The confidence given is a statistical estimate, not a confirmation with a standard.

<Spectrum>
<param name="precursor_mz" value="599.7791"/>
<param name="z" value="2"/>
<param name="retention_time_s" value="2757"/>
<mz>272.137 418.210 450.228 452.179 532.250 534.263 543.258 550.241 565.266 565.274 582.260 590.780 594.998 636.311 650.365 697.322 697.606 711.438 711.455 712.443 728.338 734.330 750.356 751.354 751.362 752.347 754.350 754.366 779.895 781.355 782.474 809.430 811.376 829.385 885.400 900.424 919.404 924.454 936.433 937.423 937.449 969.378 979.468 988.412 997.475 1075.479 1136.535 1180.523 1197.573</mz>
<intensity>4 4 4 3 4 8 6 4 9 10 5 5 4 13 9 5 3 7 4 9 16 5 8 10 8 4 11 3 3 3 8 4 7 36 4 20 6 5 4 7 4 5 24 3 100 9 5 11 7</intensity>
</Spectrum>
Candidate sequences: {"NSPATYFQDR": "near certain"}
Mods: none
Molecular formula: C52H75N15O18
Calculated mass: 1197.5415 Da
Precursor mass error: +1.8 ppm
Matched intensity: 49%
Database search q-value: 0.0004
Observed mass: 1197.544 Da
Matched peaks:
ion	m/z
y2-H2O	272.137
y3	418.210
y4	565.274
p-H2O++	590.780
y5	728.338
b7	781.355
y6-H2O	811.376
y6	829.385
y7	900.424
y8-H2O	979.468
y8	997.475

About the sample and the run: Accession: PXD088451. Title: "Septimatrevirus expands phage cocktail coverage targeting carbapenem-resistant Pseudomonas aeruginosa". Proteolytic enzyme: trypsin. Mass spectrometer: timsTOF HT.